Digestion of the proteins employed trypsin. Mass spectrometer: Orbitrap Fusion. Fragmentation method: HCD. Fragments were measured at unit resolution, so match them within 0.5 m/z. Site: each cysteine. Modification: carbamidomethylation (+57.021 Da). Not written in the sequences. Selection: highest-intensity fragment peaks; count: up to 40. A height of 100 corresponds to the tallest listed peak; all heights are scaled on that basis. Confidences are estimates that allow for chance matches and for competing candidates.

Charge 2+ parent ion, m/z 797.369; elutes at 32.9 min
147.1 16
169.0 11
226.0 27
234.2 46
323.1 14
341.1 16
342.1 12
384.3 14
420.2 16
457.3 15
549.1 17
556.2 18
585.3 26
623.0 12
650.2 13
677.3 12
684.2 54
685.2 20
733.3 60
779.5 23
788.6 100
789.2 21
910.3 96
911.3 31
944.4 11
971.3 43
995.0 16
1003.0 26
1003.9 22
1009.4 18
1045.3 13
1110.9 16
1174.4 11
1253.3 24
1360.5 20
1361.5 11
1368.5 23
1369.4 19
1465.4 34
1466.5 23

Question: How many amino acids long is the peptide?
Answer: Its length is 14 residues.

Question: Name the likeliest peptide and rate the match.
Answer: KPDEDVPYTEGESK, probability 99%

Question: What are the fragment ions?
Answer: [(147.1, "y1+"), (226.0, "b2+"), (234.2, "y2+"), (323.1, "b3-H2O+"), (341.1, "b3+"), (420.2, "y4+"), (549.1, "y5+"), (585.3, "b5+"), (650.2, "y6+"), (684.2, "b6+"), (685.2, "b6+ 13C"), (733.3, "y13++"), (788.6, "prec-H2O++"), (910.3, "y8+"), (911.3, "y8+ 13C"), (944.4, "b8+"), (1009.4, "y9+"), (1045.3, "b9+"), (1174.4, "b10+"), (1253.3, "y11+"), (1360.5, "b12+"), (1361.5, "b12+ 13C"), (1368.5, "y12+"), (1369.4, "y12+ 13C"), (1465.4, "y13+"), (1466.5, "y13+ 13C")]